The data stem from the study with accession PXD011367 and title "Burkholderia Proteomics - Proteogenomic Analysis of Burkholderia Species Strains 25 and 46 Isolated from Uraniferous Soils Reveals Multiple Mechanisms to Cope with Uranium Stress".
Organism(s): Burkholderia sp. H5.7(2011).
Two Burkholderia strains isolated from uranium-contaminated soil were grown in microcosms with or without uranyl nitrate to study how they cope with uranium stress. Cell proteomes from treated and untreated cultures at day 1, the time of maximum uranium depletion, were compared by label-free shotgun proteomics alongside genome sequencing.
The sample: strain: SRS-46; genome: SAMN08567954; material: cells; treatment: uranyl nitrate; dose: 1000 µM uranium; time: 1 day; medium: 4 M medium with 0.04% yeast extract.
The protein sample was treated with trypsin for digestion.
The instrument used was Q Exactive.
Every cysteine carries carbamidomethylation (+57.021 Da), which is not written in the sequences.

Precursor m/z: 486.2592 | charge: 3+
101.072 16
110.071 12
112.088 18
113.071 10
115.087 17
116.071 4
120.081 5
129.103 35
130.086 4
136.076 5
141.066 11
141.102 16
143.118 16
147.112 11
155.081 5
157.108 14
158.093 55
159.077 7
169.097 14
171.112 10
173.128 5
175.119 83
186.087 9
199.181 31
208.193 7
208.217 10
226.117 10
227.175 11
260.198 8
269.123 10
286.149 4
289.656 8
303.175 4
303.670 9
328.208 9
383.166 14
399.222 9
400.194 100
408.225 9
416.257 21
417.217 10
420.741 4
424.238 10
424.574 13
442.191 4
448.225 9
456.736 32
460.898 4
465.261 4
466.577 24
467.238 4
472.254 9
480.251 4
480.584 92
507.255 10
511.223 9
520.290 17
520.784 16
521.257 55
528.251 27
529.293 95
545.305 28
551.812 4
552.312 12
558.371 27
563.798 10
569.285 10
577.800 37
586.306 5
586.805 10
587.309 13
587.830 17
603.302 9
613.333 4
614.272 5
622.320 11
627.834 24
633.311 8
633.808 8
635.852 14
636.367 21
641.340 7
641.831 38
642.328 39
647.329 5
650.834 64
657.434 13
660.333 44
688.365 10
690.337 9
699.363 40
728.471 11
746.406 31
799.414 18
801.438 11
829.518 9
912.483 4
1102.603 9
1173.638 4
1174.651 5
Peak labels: 175.119 y1 +R | 303.175 y2 +Q | 416.257 y3 +L | 545.305 y4 +E | 660.333 y5 +D | 465.261 y7^2+ +LR | 529.293 y8^2+ +Q | 586.805 y9^2+ +D | 622.320 y10^2+ +A | 650.834 y11^2+ +G | 400.194 b4 | 528.251 b5 +Q | 641.340 b6 +L | 399.222 b7^2+ +R | 456.736 b8^2+ +D | 521.257 b9^2+ +E | 577.800 b10^2+ +L | 641.831 b11^2+ +Q | 157.108 y1-H2O | 158.093 y1-NH3 | 286.149 y2-NH3 | 642.328 y5-H2O | 799.414 y6-NH3 | 912.483 y7-NH3 | 520.290 y8-H2O^2+ | 520.784 y8-NH3^2+ | 383.166 b4-NH3 | 511.223 b5-NH3 | 448.225 b8-NH3^2+ | 569.285 b10-NH3^2+ | 633.311 b11-NH3^2+ | 480.251 precursor-H2O^3+ | 480.584 precursor-NH3^3+ | 101.072 immonium Q | 112.088 immonium R-NH3 | 587.309 y9^2+ 13C | 633.808 b11-NH3^2+ 13C
Best hit: RGADQLRDELQR (99%)
PTMs: none | Backbone bonds with an ion: 11 of 11 | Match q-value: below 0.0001 | Source protein: Transcription elongation factor GreA (greA, A0A118CKF4) | Location: 9-20 | Precursor neutral mass: 1455.756 Da